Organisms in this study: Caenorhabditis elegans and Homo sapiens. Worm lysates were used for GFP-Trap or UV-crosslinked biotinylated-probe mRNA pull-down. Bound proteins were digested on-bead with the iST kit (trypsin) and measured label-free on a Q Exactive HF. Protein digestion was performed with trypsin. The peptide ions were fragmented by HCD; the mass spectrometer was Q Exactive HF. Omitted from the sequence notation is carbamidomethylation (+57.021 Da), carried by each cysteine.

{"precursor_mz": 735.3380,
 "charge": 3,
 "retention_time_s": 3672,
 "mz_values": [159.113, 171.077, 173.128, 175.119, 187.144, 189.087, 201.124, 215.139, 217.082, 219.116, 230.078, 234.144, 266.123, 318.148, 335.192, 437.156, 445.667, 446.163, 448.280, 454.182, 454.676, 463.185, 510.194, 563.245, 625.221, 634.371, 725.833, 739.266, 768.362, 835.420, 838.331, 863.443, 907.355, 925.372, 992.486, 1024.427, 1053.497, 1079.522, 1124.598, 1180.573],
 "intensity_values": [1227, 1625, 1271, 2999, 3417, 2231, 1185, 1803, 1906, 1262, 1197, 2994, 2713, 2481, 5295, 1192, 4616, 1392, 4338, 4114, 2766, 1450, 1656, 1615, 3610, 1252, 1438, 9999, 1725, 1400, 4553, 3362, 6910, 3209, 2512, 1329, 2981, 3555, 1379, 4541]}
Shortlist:
1. HQEDDNVSVTSENDSVITSK (prob. 0.99)
Modifications: none
Calculated mass: 2202.9877 Da
Precursor error: +2.0 ppm
Explained intensity: 78%
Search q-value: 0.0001
Protein's organism: Caenorhabditis elegans
Neutral mass: 2202.992 Da
Residues whose order the peaks leave open: H1-Q2, E3-D4, N13-D14, S15-V16, S19-K20
Assignments: 171.077 [int(TS-H2O)] | 173.128 [int(VT-CO)] | 187.144 [int(IT-CO)] | 189.087 [int(TS)] | 201.124 [int(VT)] | 215.139 [int(IT)] | 217.082 [int(SE)] | 230.078 [int(DN)] | 234.144 [y2] | 266.123 [b2] | 335.192 [y3] | 448.280 [y4] | 454.182 [b8-H2O++] | 454.676 [b8-NH3++] | 463.185 [b8++] | 510.194 [b4] | 563.245 [b10++] | 625.221 [b5] | 634.371 [y6] | 739.266 [b6] | 838.331 [b7] | 863.443 [y8] | 907.355 [b8-H2O] | 925.372 [b8] | 992.486 [y9] | 1024.427 [b9] | 1079.522 [y10] | 1180.573 [y11]